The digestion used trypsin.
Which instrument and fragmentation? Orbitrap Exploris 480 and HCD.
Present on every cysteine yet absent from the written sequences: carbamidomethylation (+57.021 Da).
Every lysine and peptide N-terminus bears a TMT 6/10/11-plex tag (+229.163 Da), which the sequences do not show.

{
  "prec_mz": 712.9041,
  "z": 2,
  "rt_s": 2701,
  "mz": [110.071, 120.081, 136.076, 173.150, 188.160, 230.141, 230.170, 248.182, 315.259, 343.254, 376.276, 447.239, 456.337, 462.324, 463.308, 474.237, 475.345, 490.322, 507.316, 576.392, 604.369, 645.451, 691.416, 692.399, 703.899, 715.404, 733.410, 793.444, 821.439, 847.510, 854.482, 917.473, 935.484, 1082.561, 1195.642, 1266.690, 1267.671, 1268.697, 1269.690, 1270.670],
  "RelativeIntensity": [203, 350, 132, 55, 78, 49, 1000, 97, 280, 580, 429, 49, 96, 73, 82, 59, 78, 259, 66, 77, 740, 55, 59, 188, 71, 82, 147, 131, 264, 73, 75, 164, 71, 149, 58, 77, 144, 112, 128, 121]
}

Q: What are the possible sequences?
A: LFW[+15.9949]EPMK
Probability: 0.90
Not ruled out: n/a

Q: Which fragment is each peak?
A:
* 120.08 = F immonium
* 230.17 = whole tag
* 315.26 = a1
* 343.25 = b1
* 376.28 = y1
* 462.32 = a2
* 490.32 = b2
* 507.32 = y2
* 604.37 = y3
* 692.40 = b3
* 703.90 = p-H2O++
* 715.40 = y4-H2O
* 733.41 = y4
* 793.44 = a4
* 821.44 = b4
* 917.47 = y5-H2O
* 935.48 = y5
* 1082.56 = y6

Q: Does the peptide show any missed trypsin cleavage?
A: Zero.